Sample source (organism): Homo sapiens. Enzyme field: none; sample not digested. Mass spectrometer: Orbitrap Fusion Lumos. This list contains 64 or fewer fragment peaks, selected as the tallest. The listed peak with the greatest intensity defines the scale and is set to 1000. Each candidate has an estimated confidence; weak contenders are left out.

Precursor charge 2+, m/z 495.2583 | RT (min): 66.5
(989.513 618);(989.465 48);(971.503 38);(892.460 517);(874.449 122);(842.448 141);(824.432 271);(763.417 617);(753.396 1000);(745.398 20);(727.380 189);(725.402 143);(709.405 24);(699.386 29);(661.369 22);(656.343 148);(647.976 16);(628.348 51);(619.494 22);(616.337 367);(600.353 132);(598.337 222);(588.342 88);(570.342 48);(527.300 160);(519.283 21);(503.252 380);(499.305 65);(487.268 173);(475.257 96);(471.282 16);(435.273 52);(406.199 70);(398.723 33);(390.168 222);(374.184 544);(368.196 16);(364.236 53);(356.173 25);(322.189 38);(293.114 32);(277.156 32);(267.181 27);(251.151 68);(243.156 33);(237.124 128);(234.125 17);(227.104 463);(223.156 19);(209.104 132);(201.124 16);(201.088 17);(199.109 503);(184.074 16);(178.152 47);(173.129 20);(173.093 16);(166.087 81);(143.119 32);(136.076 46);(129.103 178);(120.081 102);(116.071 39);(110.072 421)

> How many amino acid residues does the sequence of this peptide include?
8 amino acid residues.

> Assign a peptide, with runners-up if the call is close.
PEYLIHAF - high

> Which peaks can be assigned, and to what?
y1 +F (166.087), y2 +A (237.124), y3 +H (374.184), y4 +I (487.268), y5 +L (600.353), y6 +Y (763.417), y7 +E (892.460), b2 +PE (227.104), b3 +Y (390.168), b4 +L (503.252), b5 +I (616.337), b6 +H (753.396), b7 +A (824.432), y3-H2O (356.173), y7-H2O (874.449), b6-H2O++ (368.196), a2 (199.109), a4 (475.257), a5 (588.342), a6 (725.402), parent (989.513), int(HA) (209.104), int(IH-CO) (223.156), int(IH) (251.151), int(YL) (277.156), int(EY) (293.114), int(IHA) (322.189), int(LIH) (364.236), int(EYL) (406.199), int(LIHA) (435.273), int(EYLI) (519.283), int(YLIH) (527.300), imm. H (110.072), imm. F (120.081), imm. Y (136.076)

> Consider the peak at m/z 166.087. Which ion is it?
What appears at m/z 166.087 is y1, namely the last residue (F), charge 1+.

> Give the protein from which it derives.
Protein cornichon homolog 1 (CNIH1, O95406), residues 54 to 61.

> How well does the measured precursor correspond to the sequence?
The m/z calculates to 495.2582, so the error is +0.2 ppm.